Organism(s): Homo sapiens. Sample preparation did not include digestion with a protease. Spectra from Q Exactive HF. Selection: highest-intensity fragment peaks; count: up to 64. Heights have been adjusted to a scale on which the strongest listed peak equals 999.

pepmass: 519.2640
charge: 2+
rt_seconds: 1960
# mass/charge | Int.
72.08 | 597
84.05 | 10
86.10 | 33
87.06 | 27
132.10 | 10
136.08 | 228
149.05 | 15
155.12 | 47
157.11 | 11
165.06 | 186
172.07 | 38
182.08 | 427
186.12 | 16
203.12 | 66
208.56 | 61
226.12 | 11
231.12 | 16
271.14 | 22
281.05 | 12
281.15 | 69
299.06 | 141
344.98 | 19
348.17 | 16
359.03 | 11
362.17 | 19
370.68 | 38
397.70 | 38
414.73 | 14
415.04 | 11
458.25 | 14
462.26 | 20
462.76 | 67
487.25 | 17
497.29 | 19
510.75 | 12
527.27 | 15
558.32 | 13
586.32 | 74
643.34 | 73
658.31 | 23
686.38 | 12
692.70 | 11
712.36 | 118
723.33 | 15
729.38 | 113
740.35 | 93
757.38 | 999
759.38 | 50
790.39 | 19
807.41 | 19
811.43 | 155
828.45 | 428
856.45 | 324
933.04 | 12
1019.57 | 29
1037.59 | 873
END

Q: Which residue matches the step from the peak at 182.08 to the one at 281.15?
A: The gap is 99.07, which matches valine (V), residue mass 99.07.

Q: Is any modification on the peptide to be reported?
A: No, none to report.

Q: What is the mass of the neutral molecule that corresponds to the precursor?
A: Computed: 1036.513 Da. Method: (m/z − 1.00728) × 2.

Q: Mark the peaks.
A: y1 (182.08), y2 (281.15), y7 (807.41), b2 (231.12), b4 (458.25), b5 (586.32), b6 (643.34), b7 (757.38), b8 (856.45), y7-NH3 (790.39), b7-NH3 (740.35), b7-NH3++ (370.68), a2 (203.12), a5 (558.32), a7 (729.38), a8 (828.45), p-NH3++ (510.75), GN internal (172.07), GNV internal (271.14), MRAQ internal (487.25), imm(V) (72.08), imm(Q-NH3) (84.05), imm(N) (87.06), imm(Y) (136.08)

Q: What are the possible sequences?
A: VMRAQGNVY
How sure: 99%

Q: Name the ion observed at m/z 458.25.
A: m/z 458.25 is identified as b4, representing the first 4 residues (VMRA), charge 1+.